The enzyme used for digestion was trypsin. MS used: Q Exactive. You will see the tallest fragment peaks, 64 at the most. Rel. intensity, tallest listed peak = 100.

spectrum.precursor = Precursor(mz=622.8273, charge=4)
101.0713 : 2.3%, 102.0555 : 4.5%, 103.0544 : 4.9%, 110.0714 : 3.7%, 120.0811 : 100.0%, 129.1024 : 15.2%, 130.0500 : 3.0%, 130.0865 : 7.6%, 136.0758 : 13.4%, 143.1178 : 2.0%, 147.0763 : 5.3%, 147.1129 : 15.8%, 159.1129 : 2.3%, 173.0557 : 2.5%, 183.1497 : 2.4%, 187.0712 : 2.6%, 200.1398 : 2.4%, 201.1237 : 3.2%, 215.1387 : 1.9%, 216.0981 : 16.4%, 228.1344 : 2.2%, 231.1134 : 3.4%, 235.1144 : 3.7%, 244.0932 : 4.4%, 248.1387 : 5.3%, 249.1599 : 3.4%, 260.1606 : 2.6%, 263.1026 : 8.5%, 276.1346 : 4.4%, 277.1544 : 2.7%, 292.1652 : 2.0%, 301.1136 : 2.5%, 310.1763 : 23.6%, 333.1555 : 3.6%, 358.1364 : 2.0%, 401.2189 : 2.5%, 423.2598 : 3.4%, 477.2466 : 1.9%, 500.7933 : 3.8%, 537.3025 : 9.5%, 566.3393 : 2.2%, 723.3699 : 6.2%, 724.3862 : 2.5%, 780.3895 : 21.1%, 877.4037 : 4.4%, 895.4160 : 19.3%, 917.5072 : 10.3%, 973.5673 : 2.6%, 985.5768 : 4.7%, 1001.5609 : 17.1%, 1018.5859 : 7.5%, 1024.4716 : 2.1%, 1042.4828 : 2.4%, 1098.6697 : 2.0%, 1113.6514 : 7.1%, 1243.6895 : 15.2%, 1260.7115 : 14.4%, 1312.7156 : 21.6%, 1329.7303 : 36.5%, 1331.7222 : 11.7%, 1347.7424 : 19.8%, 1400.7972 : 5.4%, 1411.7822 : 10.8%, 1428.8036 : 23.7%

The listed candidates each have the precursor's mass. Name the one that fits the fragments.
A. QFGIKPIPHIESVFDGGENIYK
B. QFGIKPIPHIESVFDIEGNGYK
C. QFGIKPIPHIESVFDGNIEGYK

Option A.

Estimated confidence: secure, 99%
Peak identities: a1 (101.07) | immonium E (102.06) | immonium H (110.07) | immonium F (120.08) | y1-18 (129.10) | y1-17 (130.09) | immonium Y (136.08) | y2-17^2+ (147.08) | y1 (147.11) | internal DG (173.06) | internal GE (187.07) | internal NI-28 (200.14) | internal EN-28 (216.10) | internal NI (228.13) | internal EN (244.09) | a2 (248.14) | internal IY-28 (249.16) | internal FD (263.10) | b2 (276.13) | internal IY (277.15) | y2-18 (292.17) | internal GEN (301.11) | y2 (310.18) | b3 (333.16) | internal GGEN (358.14) | y3 (423.26) | internal PHIE (477.25) | b9-18^2+ (500.79) | y4 (537.30) | b10^2+ (566.34) | y6 (723.37) | y7 (780.39) | y8-18 (877.40) | y8 (895.42) | b9-17 (1001.56) | b9 (1018.59) | y9-18 (1024.47) | y9 (1042.48) | b10-18 (1113.65) | b11-17 (1243.69) | b11 (1260.71) | b12-18 (1329.73) | b12 (1347.74) | b13-18 (1428.80)